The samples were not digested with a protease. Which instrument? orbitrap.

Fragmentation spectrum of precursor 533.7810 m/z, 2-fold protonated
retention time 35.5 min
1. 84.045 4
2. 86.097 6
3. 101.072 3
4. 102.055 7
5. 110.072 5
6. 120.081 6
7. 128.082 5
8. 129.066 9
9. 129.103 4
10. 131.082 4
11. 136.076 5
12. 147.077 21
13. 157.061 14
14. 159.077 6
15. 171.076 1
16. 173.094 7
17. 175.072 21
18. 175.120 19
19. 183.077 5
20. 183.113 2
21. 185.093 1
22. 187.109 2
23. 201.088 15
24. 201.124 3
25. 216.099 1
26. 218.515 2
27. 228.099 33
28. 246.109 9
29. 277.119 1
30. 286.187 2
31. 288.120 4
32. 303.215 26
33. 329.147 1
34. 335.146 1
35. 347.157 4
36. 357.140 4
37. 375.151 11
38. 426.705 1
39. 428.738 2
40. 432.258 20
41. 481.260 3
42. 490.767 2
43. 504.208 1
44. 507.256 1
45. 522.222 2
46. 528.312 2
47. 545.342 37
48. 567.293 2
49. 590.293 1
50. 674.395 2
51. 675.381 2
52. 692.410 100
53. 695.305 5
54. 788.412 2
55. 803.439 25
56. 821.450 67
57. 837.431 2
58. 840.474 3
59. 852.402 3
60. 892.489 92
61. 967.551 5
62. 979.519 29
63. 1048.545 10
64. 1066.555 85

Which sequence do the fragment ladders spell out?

From precursor m/z 533.7810 and charge 2+, the neutral mass comes to 1065.547 Da.

y series, read from the C-terminus, starting from water plus a proton (19.018):
y1 175.120: +156.102 = R
y2 303.215: +128.095 = K
y3 432.258: +129.043 = E
y4 545.342: +113.084 = L/I
y5 692.410: +147.068 = F
y6 821.450: +129.040 = E
y7 892.489: +71.039 = A
y8 979.519: +87.030 = S
From the last y ion up to MH+: 87.04 = S

The b ions, taken from the N-terminus, build up from a proton (1.007):
b2 175.072: +174.065 = a gap consistent with A + C, or S + S
b3 246.109: +71.037 = A
b4 375.151: +129.042 = E
b5 522.222: +147.071 = F

Peptide match SSAEFLEKR; calc. mass 1065.545 Da. The steps do not tell L from I, so the letters chosen there are not shown by the ladders.

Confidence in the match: 99%
Marked peaks: immonium E-H2O at 84.045 | immonium L/I at 86.097 | immonium E at 102.055 | immonium F at 120.081 | int SA-CO at 131.082 | a2 at 147.077 | b2-H2O at 157.061 | int SA at 159.077 | int AE-CO at 173.094 | b2 at 175.072 | y1 at 175.120 | int AE-H2O at 183.077 | int AE at 201.088 | b3-H2O at 228.099 | b3 at 246.109 | int EF at 277.119 | y2-NH3 at 286.187 | int SAE at 288.120 | y2 at 303.215 | a4 at 347.157 | b4-H2O at 357.140 | b4 at 375.151 | y3 at 432.258 | y8-H2O++ at 481.260 | b5-H2O at 504.208 | b5 at 522.222 | y4-NH3 at 528.312 | y4 at 545.342 | y5-H2O at 674.395 | y5-NH3 at 675.381 | y5 at 692.410 | y6-H2O at 803.439 | y6 at 821.450 | y7 at 892.489 | y8 at 979.519 | precursor at 1066.555